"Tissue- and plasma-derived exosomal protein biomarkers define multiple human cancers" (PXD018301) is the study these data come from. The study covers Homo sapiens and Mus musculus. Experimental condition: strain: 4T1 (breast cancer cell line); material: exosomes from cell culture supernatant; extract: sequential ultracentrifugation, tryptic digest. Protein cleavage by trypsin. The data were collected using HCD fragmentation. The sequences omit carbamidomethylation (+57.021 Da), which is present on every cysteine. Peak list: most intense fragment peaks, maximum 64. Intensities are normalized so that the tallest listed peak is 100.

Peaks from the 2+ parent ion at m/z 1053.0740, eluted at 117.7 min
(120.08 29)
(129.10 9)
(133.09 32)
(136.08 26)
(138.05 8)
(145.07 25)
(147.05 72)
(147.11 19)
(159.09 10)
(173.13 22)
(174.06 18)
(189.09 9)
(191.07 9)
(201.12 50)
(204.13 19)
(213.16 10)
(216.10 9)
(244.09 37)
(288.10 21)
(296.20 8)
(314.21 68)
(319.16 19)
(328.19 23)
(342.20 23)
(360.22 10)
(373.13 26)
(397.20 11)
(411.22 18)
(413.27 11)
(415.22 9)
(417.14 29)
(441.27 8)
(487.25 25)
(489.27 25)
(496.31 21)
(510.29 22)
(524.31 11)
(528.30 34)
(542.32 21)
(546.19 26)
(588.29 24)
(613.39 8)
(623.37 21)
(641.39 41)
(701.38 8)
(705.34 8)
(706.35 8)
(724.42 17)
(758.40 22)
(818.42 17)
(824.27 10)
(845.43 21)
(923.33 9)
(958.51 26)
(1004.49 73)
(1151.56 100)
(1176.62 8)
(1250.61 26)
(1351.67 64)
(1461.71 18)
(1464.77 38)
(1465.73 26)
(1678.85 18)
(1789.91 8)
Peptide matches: {"SLLIDVITVFGELTDENVK": "firm"}
PTMs: none
Molecular formula: C95H157N21O32
Mass error: +1.5 ppm
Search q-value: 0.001
Order not fixed by the main ion series: S1-L2, G11-E12, T14-D15, N17-V18
Assigned peaks:
| m/z | ion |
|---|---|
| 120.08 | immonium F |
| 129.10 | y1-H2O |
| 147.11 | y1 |
| 173.13 | a2 |
| 201.12 | b2 |
| 213.16 | int. VI |
| 216.10 | int. EN-CO |
| 244.09 | int. EN |
| 296.20 | b3-H2O |
| 314.21 | b3 |
| 328.19 | int. IDV |
| 342.20 | int. LID |
| 360.22 | y3 |
| 413.27 | int. VITV |
| 441.27 | int. LIDV |
| 489.27 | y4 |
| 524.31 | b5-H2O |
| 542.32 | b5 |
| 623.37 | b6-H2O |
| 641.39 | b6 |
| 705.34 | y6 |
| 818.42 | y7 |
| 1004.49 | y9 |
| 1151.56 | y10 |
| 1250.61 | y11 |
| 1351.67 | y12 |
| 1464.77 | y13 |
| 1678.85 | y15 |